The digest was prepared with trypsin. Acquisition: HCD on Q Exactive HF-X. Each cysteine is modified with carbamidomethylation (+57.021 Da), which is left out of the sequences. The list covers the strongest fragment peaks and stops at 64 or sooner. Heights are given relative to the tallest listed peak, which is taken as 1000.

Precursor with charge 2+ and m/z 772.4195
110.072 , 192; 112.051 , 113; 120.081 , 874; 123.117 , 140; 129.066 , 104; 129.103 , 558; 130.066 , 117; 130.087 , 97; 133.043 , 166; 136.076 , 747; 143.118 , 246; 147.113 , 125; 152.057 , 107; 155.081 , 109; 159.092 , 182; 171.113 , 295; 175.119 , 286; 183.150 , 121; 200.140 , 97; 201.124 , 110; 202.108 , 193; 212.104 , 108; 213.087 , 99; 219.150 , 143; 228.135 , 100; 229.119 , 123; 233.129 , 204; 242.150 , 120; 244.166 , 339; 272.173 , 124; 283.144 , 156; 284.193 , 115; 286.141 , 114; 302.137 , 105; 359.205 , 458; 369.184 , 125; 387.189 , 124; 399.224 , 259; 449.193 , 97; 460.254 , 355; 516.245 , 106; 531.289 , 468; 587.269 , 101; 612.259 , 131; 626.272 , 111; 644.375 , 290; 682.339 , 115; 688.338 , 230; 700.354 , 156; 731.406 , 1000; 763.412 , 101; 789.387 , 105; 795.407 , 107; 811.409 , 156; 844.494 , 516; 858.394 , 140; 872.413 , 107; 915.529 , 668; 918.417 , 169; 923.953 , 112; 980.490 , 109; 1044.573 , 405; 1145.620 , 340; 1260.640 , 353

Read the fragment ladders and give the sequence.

Precursor m/z 772.4195 at 2+ works out to 1542.824 Da neutral mass.

y series, read from the C-terminus, beginning at water plus a proton (19.018):
y1 175.119: +156.101 = R
y3 359.205: +184.086 = perhaps P + S (order unknown)
y4 460.254: +101.049 = T
y5 531.289: +71.035 = A
y6 644.375: +113.086 = L/I
y7 731.406: +87.031 = S
y8 844.494: +113.088 = L/I
y9 915.529: +71.035 = A
y10 1044.573: +129.044 = E
y11 1145.620: +101.047 = T
y12 1260.640: +115.020 = D
Gap from the last y ion to MH+: 283.19 = an open gap

Reading the b ions from the N-terminus, with a proton (1.007) as the start:
b2 171.113: +170.106 = perhaps A + V, or G + L/I (order unknown)
b4 399.224: +228.111 = perhaps D + L/I, or E + V, or M + P (order unknown)
b(n) 700.354: +301.130 = an open gap

b 171.113 plus y 1260.640 differs from the neutral mass plus two protons by 113.09 = L/I

Together the steps give (170.106 Da)LDTEALSLAT(184.086 Da)R, with each open stretch written as its mass. Read L as L or I.

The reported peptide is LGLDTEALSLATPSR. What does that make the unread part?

Gap 170.106 -> LG (170.106)
Gap 184.086 -> PS (184.085)
Calculated mass 1542.825 Da; observed 1542.824 Da.

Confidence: 99%
Annotated peaks: {"731.41": "y7", "915.53": "y9", "844.49": "y8", "531.29": "y5", "359.21": "y3", "1044.57": "y10", "460.25": "y4", "1260.64": "y12", "1145.62": "y11", "171.11": "b2", "644.38": "y6", "175.12": "y1", "399.22": "b4", "143.12": "a2", "700.35": "b7", "387.19": "internal GLDT", "229.12": "internal LD", "682.34": "b7-H2O", "286.14": "internal GLD", "201.12": "internal LS", "302.14": "internal TEA", "763.41": "precursor-H2O^2"}